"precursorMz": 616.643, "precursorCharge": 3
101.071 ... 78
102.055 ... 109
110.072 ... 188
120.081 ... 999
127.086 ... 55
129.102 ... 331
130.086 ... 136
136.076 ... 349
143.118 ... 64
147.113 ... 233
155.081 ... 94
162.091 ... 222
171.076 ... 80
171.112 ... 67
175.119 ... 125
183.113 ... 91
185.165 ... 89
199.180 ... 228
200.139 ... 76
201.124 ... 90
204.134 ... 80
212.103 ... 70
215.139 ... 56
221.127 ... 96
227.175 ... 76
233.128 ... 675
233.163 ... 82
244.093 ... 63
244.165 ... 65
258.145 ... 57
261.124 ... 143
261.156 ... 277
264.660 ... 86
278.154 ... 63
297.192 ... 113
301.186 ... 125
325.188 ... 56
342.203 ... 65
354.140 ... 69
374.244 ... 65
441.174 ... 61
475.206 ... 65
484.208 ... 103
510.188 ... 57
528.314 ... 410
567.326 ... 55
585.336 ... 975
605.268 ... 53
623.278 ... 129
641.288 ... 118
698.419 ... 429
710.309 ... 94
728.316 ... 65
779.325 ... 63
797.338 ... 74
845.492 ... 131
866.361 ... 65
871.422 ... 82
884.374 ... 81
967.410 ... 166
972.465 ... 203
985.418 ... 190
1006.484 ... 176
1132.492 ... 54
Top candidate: ESHSSLSSSTFLGPGLGGK
Confidence: 99%
Not ruled out: nothing close
Theoretical neutral mass: 1846.9061 Da; Share of listed intensity explained: 60%; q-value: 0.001; From protein: Transcription factor E2-alpha (TCF3, P15923); Position in protein: 83-101; Species: Homo sapiens; Measured neutral mass: 1846.907 Da; Order not fixed by the main ion series: E1-H3, S5-L6, S8-T10, P14-G15
Annotated peaks: imm F = 120.081, y7 = 585.336, y8 = 698.419, y6 = 528.314, y1-H2O = 129.102, y3 = 261.156, y1 = 147.113, b10-H2O = 985.418, imm H = 110.072, y1-NH3 = 130.086, y9 = 845.492, b6-H2O = 623.278, b6 = 641.288, a1 = 102.055, int GP = 155.081, b7-H2O = 710.309, int SL-H2O = 183.113, int SL = 201.124, y6++ = 264.660, b9-H2O = 884.374, y2 = 204.134, b8-H2O = 797.338, int GPG = 212.103, b3 = 354.140, int LG = 171.112, y4 = 374.244, b7 = 728.316, int LG-CO = 143.118, b4 = 441.174, int LGPG = 325.188, int GP-CO = 127.086, b11-H2O = 1132.492

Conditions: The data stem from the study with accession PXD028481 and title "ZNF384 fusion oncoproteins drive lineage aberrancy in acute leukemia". Sample: Homo sapiens. The proteins had been digested by trypsin. Acquired on Q Exactive with HCD.